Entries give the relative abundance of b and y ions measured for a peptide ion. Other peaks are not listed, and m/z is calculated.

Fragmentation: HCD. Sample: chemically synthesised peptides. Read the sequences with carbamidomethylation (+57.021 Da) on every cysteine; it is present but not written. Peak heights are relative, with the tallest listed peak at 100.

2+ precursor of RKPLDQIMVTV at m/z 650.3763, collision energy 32
m/z=118.086; I=8; ann=y1
m/z=219.134; I=100; ann=y2
m/z=285.203; I=10; ann=b2
m/z=305.687; I=2; ann=b5 2+
m/z=318.202; I=7; ann=y3
m/z=369.716; I=13; ann=b6 2+
m/z=426.259; I=55; ann=b7 2+
m/z=449.243; I=2; ann=y4
m/z=491.779; I=51; ann=b8 2+
m/z=495.340; I=12; ann=b4
m/z=541.313; I=19; ann=b9 2+
m/z=591.837; I=10; ann=b10 2+
m/z=610.367; I=42; ann=b5
m/z=738.426; I=27; ann=b6
m/z=851.510; I=43; ann=b7
m/z=982.550; I=78; ann=b8
m/z=1081.619; I=49; ann=b9
m/z=1182.666; I=3; ann=b10

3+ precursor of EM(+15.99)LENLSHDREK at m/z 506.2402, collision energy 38
m/z=147.113; I=94; ann=y1
m/z=277.085; I=15; ann=b2
m/z=342.675; I=22; ann=y5 2+
m/z=386.191; I=44; ann=y6 2+
m/z=432.257; I=51; ann=y3
m/z=442.733; I=30; ann=y7 2+
m/z=499.754; I=62; ann=y8 2+
m/z=547.283; I=43; ann=y4
m/z=564.276; I=64; ann=y9 2+
m/z=620.818; I=98; ann=y10 2+
m/z=684.342; I=59; ann=y5
m/z=771.374; I=100; ann=y6
m/z=884.458; I=34; ann=y7
m/z=998.501; I=33; ann=y8

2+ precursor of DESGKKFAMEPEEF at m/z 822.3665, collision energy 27
m/z=166.086; I=15; ann=y1
m/z=245.077; I=15; ann=b2
m/z=295.129; I=9; ann=y2
m/z=332.109; I=7; ann=b3
m/z=521.224; I=75; ann=y4
m/z=562.258; I=8; ann=b10 2+
m/z=645.320; I=10; ann=b6
m/z=675.306; I=37; ann=b12 2+
m/z=700.332; I=14; ann=y12 2+
m/z=739.827; I=100; ann=b13 2+
m/z=792.389; I=14; ann=b7
m/z=863.426; I=8; ann=b8
m/z=994.466; I=14; ann=b9
m/z=1123.509; I=61; ann=b10
m/z=1349.604; I=9; ann=b12

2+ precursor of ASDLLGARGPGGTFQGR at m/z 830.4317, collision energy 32
m/z=159.076; I=2; ann=b2
m/z=175.119; I=14; ann=y1
m/z=232.140; I=4; ann=y2
m/z=274.103; I=19; ann=b3
m/z=360.199; I=4; ann=y3
m/z=387.187; I=16; ann=b4
m/z=500.271; I=4; ann=b5
m/z=516.770; I=2; ann=y10 2+
m/z=552.289; I=3; ann=y11 2+
m/z=557.293; I=2; ann=b6
m/z=580.800; I=6; ann=y12 2+
m/z=608.315; I=1; ann=y5
m/z=628.330; I=3; ann=b7
m/z=637.342; I=5; ann=y13 2+
m/z=665.337; I=3; ann=y6
m/z=693.884; I=100; ann=y14 2+
m/z=743.376; I=2; ann=b16 2+
m/z=751.397; I=7; ann=y15 2+
m/z=784.431; I=9; ann=b8
m/z=819.411; I=12; ann=y8
m/z=841.453; I=4; ann=b9
m/z=876.432; I=29; ann=y9
m/z=1153.596; I=4; ann=b13
m/z=1160.592; I=1; ann=y12
m/z=1273.676; I=2; ann=y13
m/z=1300.664; I=5; ann=b14
m/z=1428.723; I=2; ann=b15
m/z=1485.745; I=3; ann=b16

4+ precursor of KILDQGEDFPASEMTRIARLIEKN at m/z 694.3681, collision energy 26
m/z=133.061; I=60; ann=y1
m/z=242.186; I=10; ann=b2
m/z=261.156; I=8; ann=y2
m/z=355.270; I=8; ann=b3
m/z=470.297; I=7; ann=b4
m/z=572.288; I=5; ann=b10 2+
m/z=576.986; I=61; ann=y15 3+
m/z=606.961; I=6; ann=b16 3+
m/z=626.008; I=19; ann=y16 3+
m/z=655.377; I=6; ann=b6
m/z=726.372; I=7; ann=y19 3+
m/z=769.058; I=12; ann=y20 3+
m/z=807.401; I=12; ann=y21 3+
m/z=816.448; I=20; ann=y14 2+
m/z=845.095; I=26; ann=y22 3+
m/z=864.975; I=100; ann=y15 2+
m/z=881.471; I=32; ann=b23 3+
m/z=882.790; I=10; ann=y23 3+
m/z=899.447; I=39; ann=b8
m/z=938.509; I=14; ann=y16 2+
m/z=996.023; I=15; ann=y17 2+
m/z=1046.515; I=19; ann=b9

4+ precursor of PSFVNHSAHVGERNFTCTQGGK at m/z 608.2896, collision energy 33
m/z=147.113; I=49; ann=y1
m/z=185.092; I=30; ann=b2
m/z=204.134; I=23; ann=y2
m/z=261.156; I=18; ann=y3
m/z=530.920; I=12; ann=y14 3+
m/z=584.780; I=14; ann=y10 2+
m/z=629.296; I=49; ann=y17 3+
m/z=650.293; I=12; ann=y6
m/z=667.310; I=30; ann=y18 3+
m/z=677.812; I=35; ann=y12 2+
m/z=682.331; I=11; ann=b6
m/z=700.333; I=16; ann=y19 3+
m/z=727.346; I=50; ann=y13 2+
m/z=749.356; I=69; ann=y20 3+
m/z=769.363; I=17; ann=b7
m/z=778.366; I=100; ann=y21 3+
m/z=795.876; I=31; ann=y14 2+
m/z=831.394; I=41; ann=y15 2+
m/z=874.910; I=44; ann=y16 2+
m/z=1000.461; I=23; ann=y18 2+

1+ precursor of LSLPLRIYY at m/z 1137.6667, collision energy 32
m/z=411.260; I=13; ann=b4
m/z=614.330; I=19; ann=y4
m/z=680.445; I=100; ann=b6
m/z=793.529; I=23; ann=b7
m/z=824.466; I=50; ann=y6
m/z=937.551; I=16; ann=y7
m/z=956.593; I=49; ann=b8

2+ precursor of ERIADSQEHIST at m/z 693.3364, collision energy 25
m/z=120.066; I=1; ann=y1
m/z=207.098; I=1; ann=y2
m/z=286.151; I=1; ann=b2
m/z=320.182; I=2; ann=y3
m/z=399.235; I=1; ann=b3
m/z=457.241; I=5; ann=y4
m/z=465.220; I=1; ann=b8 2+
m/z=470.272; I=1; ann=b4
m/z=533.749; I=100; ann=b9 2+
m/z=585.299; I=11; ann=b5
m/z=590.291; I=73; ann=b10 2+
m/z=628.815; I=4; ann=y11 2+
m/z=633.807; I=40; ann=b11 2+
m/z=672.331; I=1; ann=b6
m/z=714.342; I=1; ann=y6
m/z=800.390; I=3; ann=b7
m/z=801.374; I=5; ann=y7
m/z=916.401; I=1; ann=y8
m/z=929.432; I=10; ann=b8
m/z=987.438; I=1; ann=y9
m/z=1066.491; I=6; ann=b9
m/z=1100.522; I=1; ann=y10
m/z=1179.575; I=1; ann=b10

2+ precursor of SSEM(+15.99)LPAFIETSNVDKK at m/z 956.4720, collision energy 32
m/z=147.113; I=2; ann=y1
m/z=175.071; I=2; ann=b2
m/z=275.208; I=8; ann=y2
m/z=304.114; I=17; ann=b3
m/z=390.235; I=5; ann=y3
m/z=451.149; I=34; ann=b4
m/z=489.303; I=2; ann=y4
m/z=564.233; I=10; ann=b5
m/z=590.814; I=1; ann=y10 2+
m/z=603.346; I=5; ann=y5
m/z=661.286; I=2; ann=b6
m/z=674.859; I=12; ann=y12 2+
m/z=690.378; I=8; ann=y6
m/z=731.401; I=3; ann=y13 2+
m/z=732.323; I=2; ann=b7
m/z=791.426; I=11; ann=y7
m/z=804.919; I=1; ann=y14 2+
m/z=879.392; I=3; ann=b8
m/z=920.468; I=15; ann=y8
m/z=1033.552; I=14; ann=y9
m/z=1180.621; I=11; ann=y10
m/z=1251.658; I=7; ann=y11
m/z=1348.711; I=100; ann=y12
m/z=1461.795; I=8; ann=y13
m/z=1608.830; I=1; ann=y14

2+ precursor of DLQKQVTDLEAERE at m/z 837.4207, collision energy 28
m/z=148.060; I=1; ann=y1
m/z=229.118; I=55; ann=b2
m/z=304.162; I=23; ann=y2
m/z=357.177; I=68; ann=b3
m/z=433.204; I=11; ann=y3
m/z=485.272; I=23; ann=b4
m/z=504.241; I=40; ann=y4
m/z=585.804; I=1; ann=b10 2+
m/z=613.330; I=57; ann=b5
m/z=633.284; I=24; ann=y5
m/z=659.336; I=99; ann=y11 2+
m/z=712.399; I=45; ann=b6
m/z=723.365; I=49; ann=y12 2+
m/z=746.368; I=61; ann=y6
m/z=763.894; I=18; ann=b13 2+
m/z=779.907; I=43; ann=y13 2+
m/z=813.446; I=10; ann=b7
m/z=861.395; I=30; ann=y7
m/z=928.473; I=18; ann=b8
m/z=962.443; I=93; ann=y8
m/z=1041.557; I=4; ann=b9
m/z=1061.511; I=84; ann=y9
m/z=1170.600; I=6; ann=b10
m/z=1189.570; I=100; ann=y10
m/z=1241.637; I=2; ann=b11
m/z=1317.664; I=37; ann=y11
m/z=1370.680; I=3; ann=b12
m/z=1445.723; I=3; ann=y12

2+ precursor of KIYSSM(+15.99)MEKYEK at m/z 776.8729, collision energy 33
m/z=147.113; I=35; ann=y1
m/z=242.186; I=30; ann=b2
m/z=276.155; I=28; ann=y2
m/z=405.250; I=20; ann=b3
m/z=439.219; I=46; ann=y3
m/z=492.282; I=7; ann=b4
m/z=567.314; I=32; ann=y4
m/z=574.752; I=13; ann=y9 2+
m/z=656.283; I=42; ann=y10 2+
m/z=696.356; I=12; ann=y5
m/z=703.820; I=24; ann=b11 2+
m/z=712.825; I=29; ann=y11 2+
m/z=726.349; I=6; ann=b6
m/z=827.397; I=14; ann=y6
m/z=857.390; I=7; ann=b7
m/z=986.432; I=19; ann=b8
m/z=1061.464; I=19; ann=y8
m/z=1114.527; I=15; ann=b9
m/z=1148.496; I=44; ann=y9
m/z=1311.560; I=100; ann=y10
m/z=1406.633; I=12; ann=b11
m/z=1424.644; I=26; ann=y11

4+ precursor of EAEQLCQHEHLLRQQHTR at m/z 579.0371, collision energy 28
m/z=201.087; I=9; ann=b2
m/z=330.130; I=2; ann=b3
m/z=396.895; I=1; ann=y9 3+
m/z=413.226; I=2; ann=y3
m/z=469.768; I=4; ann=y7 2+
m/z=485.596; I=8; ann=y11 3+
m/z=526.310; I=5; ann=y8 2+
m/z=528.282; I=8; ann=y12 3+
m/z=571.272; I=5; ann=b5
m/z=581.625; I=100; ann=y13 3+
m/z=594.839; I=6; ann=y9 2+
m/z=619.320; I=90; ann=y14 3+
m/z=659.360; I=6; ann=y10 2+
m/z=662.006; I=33; ann=y15 3+
m/z=688.307; I=8; ann=b11 2+
m/z=705.020; I=41; ann=y16 3+
m/z=727.890; I=5; ann=y11 2+
m/z=728.700; I=9; ann=y17 3+
m/z=791.919; I=4; ann=y12 2+
m/z=871.934; I=4; ann=y13 2+
m/z=928.476; I=3; ann=y14 2+

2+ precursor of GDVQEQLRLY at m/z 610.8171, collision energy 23
m/z=173.056; I=4; ann=b2
m/z=182.081; I=29; ann=y1
m/z=272.124; I=32; ann=b3
m/z=295.165; I=51; ann=y2
m/z=346.708; I=1; ann=y5 2+
m/z=400.183; I=20; ann=b4
m/z=451.266; I=78; ann=y3
m/z=463.738; I=58; ann=b8 2+
m/z=475.259; I=37; ann=y7 2+
m/z=520.280; I=42; ann=b9 2+
m/z=524.793; I=37; ann=y8 2+
m/z=529.225; I=22; ann=b5
m/z=564.350; I=47; ann=y4
m/z=582.306; I=1; ann=y9 2+
m/z=657.284; I=15; ann=b6
m/z=692.409; I=56; ann=y5
m/z=770.368; I=23; ann=b7
m/z=821.452; I=100; ann=y6
m/z=926.469; I=65; ann=b8
m/z=949.510; I=52; ann=y7
m/z=1039.553; I=25; ann=b9
m/z=1048.579; I=4; ann=y8